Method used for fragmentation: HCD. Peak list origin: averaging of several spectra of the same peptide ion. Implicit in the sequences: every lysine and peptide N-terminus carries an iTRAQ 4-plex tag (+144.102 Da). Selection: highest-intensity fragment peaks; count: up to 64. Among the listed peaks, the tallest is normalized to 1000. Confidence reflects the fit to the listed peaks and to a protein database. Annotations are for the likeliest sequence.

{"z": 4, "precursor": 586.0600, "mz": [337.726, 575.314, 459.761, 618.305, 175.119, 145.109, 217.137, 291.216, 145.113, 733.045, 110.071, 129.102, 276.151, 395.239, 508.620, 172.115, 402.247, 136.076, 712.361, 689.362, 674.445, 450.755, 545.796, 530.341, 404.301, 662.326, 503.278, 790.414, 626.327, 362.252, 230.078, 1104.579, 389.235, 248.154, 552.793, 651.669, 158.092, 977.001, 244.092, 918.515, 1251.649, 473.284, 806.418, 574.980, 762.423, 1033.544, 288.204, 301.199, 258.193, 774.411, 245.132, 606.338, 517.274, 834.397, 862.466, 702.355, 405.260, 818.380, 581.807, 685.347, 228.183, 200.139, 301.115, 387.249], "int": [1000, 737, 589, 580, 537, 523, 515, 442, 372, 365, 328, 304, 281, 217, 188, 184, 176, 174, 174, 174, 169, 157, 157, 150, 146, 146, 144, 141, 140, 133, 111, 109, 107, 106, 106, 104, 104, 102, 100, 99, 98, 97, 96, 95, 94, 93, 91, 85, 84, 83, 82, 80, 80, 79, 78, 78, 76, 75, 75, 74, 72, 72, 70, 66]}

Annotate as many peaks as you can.
- y4(2+), 337.726
- y12(3+), 575.314
- y6(2+), 459.761
- b4, 618.305
- y1, 175.119
- intact tag, 145.109
- b1, 276.151
- y5(2+), 395.239
- y10(3+), 508.620
- y3, 402.247
- b10(2+), 712.361
- y4, 674.445
- y6-H2O(2+), 450.755
- b7(2+), 545.796
- b3, 503.278
- y9(2+), 626.327
- ND internal, 230.078
- y8, 1104.579
- b2, 389.235
- a1, 248.154
- y8(2+), 552.793
- y14(3+), 651.669
- y1-NH3, 158.092
- y14(2+), 977.001
- y6, 918.515
- y9, 1251.649
- AEK internal, 473.284
- y10(2+), 762.423
- y7, 1033.544
- y2, 288.204
- KFAD internal, 606.338
- y7(2+), 517.274
- b12(2+), 834.397
- y12(2+), 862.466
- b6, 818.380
- prec-NH3(4+), 581.807
- b14(3+), 685.347
- NDA internal, 301.115
- KN internal, 387.249

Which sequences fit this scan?
1. MINDAEKFADEDKNLR, probability 99%

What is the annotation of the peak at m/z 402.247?
For m/z 402.247, the assignment is y3: the last 3 residues (NLR), charge 1+.

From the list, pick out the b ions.
b1, b2, b3, b4, b6, b7, b10, b12 and b14.

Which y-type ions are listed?
y1, y2, y3, y4, y5, y6, y7, y8, y9, y10, y12 and y14.